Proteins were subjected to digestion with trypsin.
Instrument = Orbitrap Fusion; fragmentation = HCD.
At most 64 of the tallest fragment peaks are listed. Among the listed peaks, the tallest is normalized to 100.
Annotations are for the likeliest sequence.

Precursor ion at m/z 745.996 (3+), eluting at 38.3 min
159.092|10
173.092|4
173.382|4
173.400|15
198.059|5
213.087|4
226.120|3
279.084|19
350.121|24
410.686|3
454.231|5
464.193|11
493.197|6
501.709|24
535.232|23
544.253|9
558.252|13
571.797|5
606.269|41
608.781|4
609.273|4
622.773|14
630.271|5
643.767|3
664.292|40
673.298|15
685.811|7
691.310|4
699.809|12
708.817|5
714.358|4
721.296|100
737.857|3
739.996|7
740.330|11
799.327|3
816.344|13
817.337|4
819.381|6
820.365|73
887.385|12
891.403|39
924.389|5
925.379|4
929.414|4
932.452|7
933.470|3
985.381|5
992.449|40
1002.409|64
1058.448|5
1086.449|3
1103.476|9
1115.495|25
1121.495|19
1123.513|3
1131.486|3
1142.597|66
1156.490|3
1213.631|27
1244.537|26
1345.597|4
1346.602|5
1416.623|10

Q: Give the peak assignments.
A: 464.193 y3+, 535.232 y4+, 606.269 y5+, 721.296 y6+, 820.365 y7+, 410.686 y7++, 891.403 y8+, 992.449 y9+, 1121.495 y10+, 630.271 b5+, 816.344 b6+, 887.385 b7+, 1002.409 b8+, 501.709 b8++, 1115.495 b9+, 558.252 b9++, 1244.537 b10+, 622.773 b10++, 1345.597 b11+, 673.298 b11++, 1416.623 b12+, 708.817 b12++, 1103.476 y10-H2O+, 799.327 b6-NH3+, 985.381 b8-NH3+, 493.197 b8-NH3++, 664.292 b11-H2O++, 699.809 b12-H2O++, 739.996 prec-H2O+++, 740.330 prec-NH3+++, 173.092 internal TA, 159.092 W immonium, 1346.602 b11+ isotope

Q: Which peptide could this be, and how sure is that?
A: WGDRDWADIETAVDAAC(+57.02)ER, 0.99
Probably co-isolated: M(+15.99)MAPILDEIAEDK, 2+, precursor 746.36. Ions: 279.084 b2+, 350.121 b3+, 819.381 y7+, 1142.597 y10+, 1213.631 y11+